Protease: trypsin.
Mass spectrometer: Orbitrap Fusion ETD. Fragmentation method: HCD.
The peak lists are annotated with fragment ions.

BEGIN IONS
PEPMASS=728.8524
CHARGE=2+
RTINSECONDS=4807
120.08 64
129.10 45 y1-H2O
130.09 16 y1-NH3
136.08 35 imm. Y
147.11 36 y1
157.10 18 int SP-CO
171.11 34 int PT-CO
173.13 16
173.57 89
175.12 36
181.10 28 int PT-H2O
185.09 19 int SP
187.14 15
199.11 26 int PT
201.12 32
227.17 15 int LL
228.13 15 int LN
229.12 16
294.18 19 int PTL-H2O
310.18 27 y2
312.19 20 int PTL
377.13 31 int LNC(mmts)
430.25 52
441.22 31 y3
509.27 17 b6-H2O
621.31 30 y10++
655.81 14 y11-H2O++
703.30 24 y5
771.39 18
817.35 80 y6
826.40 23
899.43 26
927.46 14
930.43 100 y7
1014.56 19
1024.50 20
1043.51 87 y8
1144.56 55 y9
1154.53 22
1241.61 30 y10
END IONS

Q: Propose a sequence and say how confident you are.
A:
1) AGSPTLLNC(mmts)LMYK (confident)